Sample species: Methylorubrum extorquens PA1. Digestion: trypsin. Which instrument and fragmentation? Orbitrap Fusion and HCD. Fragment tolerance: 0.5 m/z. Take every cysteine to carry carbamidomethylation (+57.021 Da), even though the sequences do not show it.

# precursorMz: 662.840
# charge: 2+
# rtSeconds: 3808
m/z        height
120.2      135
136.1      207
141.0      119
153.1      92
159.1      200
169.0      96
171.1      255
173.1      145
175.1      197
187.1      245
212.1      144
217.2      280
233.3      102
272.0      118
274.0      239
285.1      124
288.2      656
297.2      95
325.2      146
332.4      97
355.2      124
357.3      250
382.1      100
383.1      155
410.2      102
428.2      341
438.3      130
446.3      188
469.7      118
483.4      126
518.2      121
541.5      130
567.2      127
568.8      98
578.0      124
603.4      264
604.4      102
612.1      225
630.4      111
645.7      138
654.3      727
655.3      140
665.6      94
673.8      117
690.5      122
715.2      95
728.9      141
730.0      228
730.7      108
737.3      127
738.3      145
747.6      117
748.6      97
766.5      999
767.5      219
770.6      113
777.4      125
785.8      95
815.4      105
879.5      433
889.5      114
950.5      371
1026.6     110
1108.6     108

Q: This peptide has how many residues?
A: The peptide has 12 residues.

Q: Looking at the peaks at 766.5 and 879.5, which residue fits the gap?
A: The residue matching the gap of 113.0 is leucine or isoleucine (L/I), residue mass 113.1.

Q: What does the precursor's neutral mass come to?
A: Mass (neutral) 1323.665 Da, computed as (m/z − 1.00728) × 2.

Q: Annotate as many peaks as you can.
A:
175.1: y1
288.2: y2
603.4: y5
766.5: y6
879.5: y7
950.5: y8
1108.6: y10
217.2: b2
274.0: b3
446.3: b5
357.3: b4-H2O
428.2: b5-H2O
654.3: parent-H2O++
136.1: imm(Y)
604.4: y5 M+1
767.5: y6 M+1

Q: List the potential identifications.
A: TDGTAIYSLDIR
ID confidence: very strong
Other candidates: -

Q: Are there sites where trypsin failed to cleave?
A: No site was missed.

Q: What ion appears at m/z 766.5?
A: The signal at m/z 766.5 corresponds to y6, namely the last 6 residues (YSLDIR), charge 1+.